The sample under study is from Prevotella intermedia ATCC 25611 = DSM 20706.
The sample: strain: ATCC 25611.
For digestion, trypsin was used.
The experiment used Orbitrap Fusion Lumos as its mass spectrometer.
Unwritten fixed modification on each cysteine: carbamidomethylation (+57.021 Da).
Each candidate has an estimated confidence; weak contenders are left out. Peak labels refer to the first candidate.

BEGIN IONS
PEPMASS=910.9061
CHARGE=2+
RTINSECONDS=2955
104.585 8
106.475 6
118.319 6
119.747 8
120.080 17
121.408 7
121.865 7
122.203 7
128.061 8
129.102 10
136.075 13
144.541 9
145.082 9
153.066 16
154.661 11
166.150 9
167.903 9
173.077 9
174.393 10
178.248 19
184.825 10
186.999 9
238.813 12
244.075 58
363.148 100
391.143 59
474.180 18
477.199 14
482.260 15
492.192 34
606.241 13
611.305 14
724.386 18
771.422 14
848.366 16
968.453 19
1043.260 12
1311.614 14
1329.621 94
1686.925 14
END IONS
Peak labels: immonium F at 120.080, y1-H2O at 129.102, immonium Y at 136.075, b2 at 244.075, a3 at 363.148, b3 at 391.143, b4-H2O at 474.180, PTYD internal at 477.199, y4 at 482.260, b4 at 492.192, PTYDE internal at 606.241, y5 at 611.305, y6 at 724.386, y8 at 968.453, y11-H2O at 1311.614, y11 at 1329.621
Peptide call: (+26)-CGFTPTYDELEATYK
Probability: 0.90
Modifications: an acetaldehyde adduct on the N-terminus
Monoisotopic mass: 1819.7975 Da
Mass error: +0.1 ppm
Share of listed intensity explained: 67%
Bond coverage: 7 of 14